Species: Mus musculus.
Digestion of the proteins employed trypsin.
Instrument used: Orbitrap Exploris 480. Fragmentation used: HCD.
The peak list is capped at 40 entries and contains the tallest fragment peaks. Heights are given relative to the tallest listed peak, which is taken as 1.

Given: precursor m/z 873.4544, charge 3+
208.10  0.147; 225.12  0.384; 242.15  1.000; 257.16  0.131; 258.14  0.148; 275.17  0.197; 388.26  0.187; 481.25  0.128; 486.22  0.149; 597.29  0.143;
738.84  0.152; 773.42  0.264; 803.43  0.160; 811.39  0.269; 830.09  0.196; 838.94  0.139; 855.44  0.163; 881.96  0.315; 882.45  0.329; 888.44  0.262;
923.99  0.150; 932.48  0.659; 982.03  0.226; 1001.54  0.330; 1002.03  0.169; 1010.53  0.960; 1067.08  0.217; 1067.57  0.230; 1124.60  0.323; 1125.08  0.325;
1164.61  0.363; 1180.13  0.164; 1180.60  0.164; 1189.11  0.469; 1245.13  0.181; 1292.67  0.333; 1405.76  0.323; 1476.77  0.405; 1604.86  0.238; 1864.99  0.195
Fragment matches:
y2 275.17
y3 388.26
y6 773.42
y7 888.44
y8 1001.54
y9 1164.61
y10 1292.67
y11 1405.76
y12 1476.77
y13 1604.86
y15 2+ 881.96
y16 2+ 932.48
y17 2+ 982.03
y18 2+ 1010.53
y19 2+ 1067.08
y20 2+ 1124.60
y21 2+ 1189.11
b2 242.15
b4 486.22
y2-H2O 257.16
y2-NH3 258.14
y16-NH3 2+ 923.99
y18-NH3 2+ 1002.03
y21-H2O 2+ 1180.13
y21-NH3 2+ 1180.60
b2-NH3 225.12
Likeliest peptide: LQEDLGVTSAQALQYLDRNDLQK - 99%
Chemical formula: C112H184N32O40
Precursor mass error: +2.5 ppm
Share of listed intensity explained: 76%
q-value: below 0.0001
Precursor neutral mass: 2617.341 Da
Stretches of unproven order: L1-Q2, S9-A10, R18-D20, Q22-K23